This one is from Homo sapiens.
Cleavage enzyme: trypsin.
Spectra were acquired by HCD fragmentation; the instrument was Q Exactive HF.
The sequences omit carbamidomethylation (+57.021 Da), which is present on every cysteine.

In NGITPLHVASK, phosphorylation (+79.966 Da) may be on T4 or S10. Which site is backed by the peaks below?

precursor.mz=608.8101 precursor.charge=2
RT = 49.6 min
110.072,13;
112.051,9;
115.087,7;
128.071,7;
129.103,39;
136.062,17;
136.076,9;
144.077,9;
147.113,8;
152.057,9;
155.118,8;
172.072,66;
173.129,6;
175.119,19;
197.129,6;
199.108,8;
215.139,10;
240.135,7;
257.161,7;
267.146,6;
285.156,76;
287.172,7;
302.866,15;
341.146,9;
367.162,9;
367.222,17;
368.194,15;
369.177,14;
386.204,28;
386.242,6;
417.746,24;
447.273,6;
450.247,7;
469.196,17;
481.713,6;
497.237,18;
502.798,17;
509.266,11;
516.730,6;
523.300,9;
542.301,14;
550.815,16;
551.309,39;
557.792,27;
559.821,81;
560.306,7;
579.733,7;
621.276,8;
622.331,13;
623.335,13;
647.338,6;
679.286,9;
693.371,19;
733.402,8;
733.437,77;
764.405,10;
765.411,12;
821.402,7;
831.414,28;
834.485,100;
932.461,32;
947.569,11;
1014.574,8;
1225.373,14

The position is S10, as in NGITPLHVAS[Phospho]K. The observation of b4 at 386.204, y5 at 621.276 and y7 at 831.414 is consistent with S10 and inconsistent with T4.

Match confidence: 0.99
Peaks accounted for:
immonium H 110.072
y1-18 129.103
a2 144.077
y1 147.113
b2 172.072
internal IT-18 197.129
internal TP 199.108
internal IT 215.139
a3 257.161
b3-18 267.146
b3 285.156
y3-98 287.172
y7-98^2 367.222
b4-18 368.194
b4-17 369.177
b4 386.204
y4-98 386.242
y8-98^2 417.746
internal PLHV 447.273
y10-98^2 502.798
y5-98 523.300
precursor-98^2 559.821
y5 621.276
b7 733.402
y7-98 733.437
y7 831.414
y8-98 834.485
y8 932.461
y9-98 947.569